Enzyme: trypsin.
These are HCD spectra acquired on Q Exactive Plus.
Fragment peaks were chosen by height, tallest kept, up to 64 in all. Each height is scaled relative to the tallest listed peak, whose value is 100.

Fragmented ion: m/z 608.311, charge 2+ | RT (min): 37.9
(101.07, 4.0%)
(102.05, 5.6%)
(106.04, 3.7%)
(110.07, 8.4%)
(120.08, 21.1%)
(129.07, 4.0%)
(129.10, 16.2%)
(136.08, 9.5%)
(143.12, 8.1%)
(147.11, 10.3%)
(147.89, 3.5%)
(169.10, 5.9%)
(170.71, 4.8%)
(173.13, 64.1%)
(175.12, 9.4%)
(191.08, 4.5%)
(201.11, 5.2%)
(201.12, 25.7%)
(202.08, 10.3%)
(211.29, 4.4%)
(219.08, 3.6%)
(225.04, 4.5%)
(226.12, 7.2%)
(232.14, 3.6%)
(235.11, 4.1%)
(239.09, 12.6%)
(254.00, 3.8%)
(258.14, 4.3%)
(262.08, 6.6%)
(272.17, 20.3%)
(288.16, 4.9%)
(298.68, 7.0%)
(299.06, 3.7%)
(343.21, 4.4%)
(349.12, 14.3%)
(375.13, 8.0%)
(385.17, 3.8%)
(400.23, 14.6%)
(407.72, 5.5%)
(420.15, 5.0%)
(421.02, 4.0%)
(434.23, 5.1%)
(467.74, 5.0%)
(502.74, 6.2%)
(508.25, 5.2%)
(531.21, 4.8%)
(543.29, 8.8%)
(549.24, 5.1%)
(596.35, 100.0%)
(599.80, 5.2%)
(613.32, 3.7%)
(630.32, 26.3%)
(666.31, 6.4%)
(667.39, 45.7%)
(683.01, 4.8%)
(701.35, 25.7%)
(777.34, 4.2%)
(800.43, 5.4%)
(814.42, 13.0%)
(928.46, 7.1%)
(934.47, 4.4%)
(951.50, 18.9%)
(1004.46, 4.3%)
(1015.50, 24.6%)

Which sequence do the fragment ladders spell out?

The precursor at m/z 608.311 with charge 2+ has a neutral mass of 1214.607 Da.

The y-ion series, read from the C-terminus, with a start of 19.018 (water plus a proton):
y1 175.12: +156.10 = R
y2 272.17: +97.05 = P
y3 343.21: +71.04 = A
y4 400.23: +57.02 = G
y6 596.35: +196.12 = maybe P + V; order not shown
y7 667.39: +71.04 = A
y8 814.42: +147.03 = M(+15.99)
y9 928.46: +114.04 = N
y10 1015.50: +87.04 = S
Going from the last y ion to the whole peptide (MH+): 200.11 = maybe L/I + S, or T + V; order not shown

We read the b series from the N-terminus, starting from a proton (1.007):
b2 201.12: +200.11 = maybe L/I + S, or T + V; order not shown
b3 288.16: +87.04 = S
b5 549.24: +261.08 = maybe C(+57.02) + T, or M(+15.99) + N; order not shown

Putting the steps together: (200.11 Da)SNM[+15.9949]A(196.12 Da)GAPR. This is not a full sequence.

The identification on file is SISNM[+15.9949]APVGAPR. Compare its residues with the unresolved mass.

The gap of 200.11 is SI, calculated 200.116.
The gap of 196.12 is PV, calculated 196.121.
Its calculated mass is 1214.608 Da, and the precursor gives 1214.607.

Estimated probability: 0.99
What each peak is:
internal-GA-CO 101.07
internal-GA 129.07
internal-AP 169.10
a2 173.13
y1 175.12
internal-M[+15.9949]A-CO 191.08
b2 201.12
internal-SN 202.08
internal-M[+15.9949]A 219.08
internal-GAP 226.12
internal-NM[+15.9949] 262.08
y2 272.17
b3 288.16
y6²⁺ 298.68
y3 343.21
internal-SNM[+15.9949] 349.12
b4-NH3 385.17
y4 400.23
y8²⁺ 407.72
internal-SNM[+15.9949]A 420.15
y10²⁺ 508.25
b5 549.24
y6 596.35
precursor-NH3²⁺ 599.80
y7 667.39
y8 814.42
y9 928.46
y10-CH4SO 951.50
y10 1015.50
Another precursor seems to contribute: LEKGDGSSFTVASGGGPQK [z=3] - y1 147.11, y6 543.29, y7 630.32, y8 701.35, y9 800.43